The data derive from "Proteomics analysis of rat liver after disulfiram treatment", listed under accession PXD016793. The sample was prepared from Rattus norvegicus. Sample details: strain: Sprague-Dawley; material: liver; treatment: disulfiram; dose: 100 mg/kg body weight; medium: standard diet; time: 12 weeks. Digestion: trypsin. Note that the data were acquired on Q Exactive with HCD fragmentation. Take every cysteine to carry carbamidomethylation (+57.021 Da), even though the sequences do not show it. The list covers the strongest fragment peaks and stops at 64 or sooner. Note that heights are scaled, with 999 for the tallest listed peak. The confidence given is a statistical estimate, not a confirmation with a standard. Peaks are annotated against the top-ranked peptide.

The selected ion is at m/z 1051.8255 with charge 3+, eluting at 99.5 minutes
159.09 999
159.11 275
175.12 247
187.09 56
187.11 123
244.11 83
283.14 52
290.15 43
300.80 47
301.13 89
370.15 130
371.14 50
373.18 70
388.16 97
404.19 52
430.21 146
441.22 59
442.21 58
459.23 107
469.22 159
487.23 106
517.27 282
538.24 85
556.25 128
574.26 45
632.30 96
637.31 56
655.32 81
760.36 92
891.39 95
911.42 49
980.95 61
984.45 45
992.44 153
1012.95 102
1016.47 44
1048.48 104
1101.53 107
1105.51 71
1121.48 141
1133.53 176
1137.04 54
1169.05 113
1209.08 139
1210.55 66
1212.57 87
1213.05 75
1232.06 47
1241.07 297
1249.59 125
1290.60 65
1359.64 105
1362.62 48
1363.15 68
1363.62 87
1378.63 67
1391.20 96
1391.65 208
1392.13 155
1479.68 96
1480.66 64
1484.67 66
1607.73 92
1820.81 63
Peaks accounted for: 175.12 is y1 +R | 290.15 is y2 +D | 404.19 is y3 +N | 517.27 is y4 +L | 632.30 is y5 +D | 760.36 is y6 +Q | 891.39 is y7 +M | 992.44 is y8 +T | 1121.48 is y9 +E | 1249.59 is y10 +K | 1378.63 is y11 +E | 1479.68 is y12 +T | 1607.73 is y13 +Q | 984.45 is y17^2+ | 1012.95 is y18^2+ +G | 1048.48 is y19^2+ +A | 1133.53 is y21^2+ +GL | 1169.05 is y22^2+ +A | 1212.57 is y23^2+ +S | 1241.07 is y24^2+ +G | 1290.60 is y25^2+ +V | 1362.62 is y27^2+ +GS | 187.11 is b2 +SV | 373.18 is b3 +W | 430.21 is b4 +G | 487.23 is b5 +G | 574.26 is b6 +S | 980.95 is y18-CH4SO^2+ | 1016.47 is y19-CH4SO^2+ | 1101.53 is y21-CH4SO^2+ | 1209.08 is y24-CH4SO^2+ | 1232.06 is y24-H2O^2+ | 469.22 is b5-H2O | 556.25 is b6-H2O | 655.32 is b7-H2O | 159.11 is a2 | 459.23 is a5 | 244.11 is int. WG | 301.13 is int. WGG | 388.16 is int. WGGS | 159.09 is immonium W
Ranking:
1. SVWGGSVGSAGLAGM[+15.9949]GGVQTEKETMQDLNDR 0.99
Mods: oxidation on M15; Calculated mass: 3152.4503 Da; Backbone bonds with an ion: 25 of 30; From protein: Keratin, type I cytoskeletal 18 (Krt18, Q5BJY9); Observed mass: 3152.455 Da; Order taken from the database: S1-V2, G11-L12, M15-V18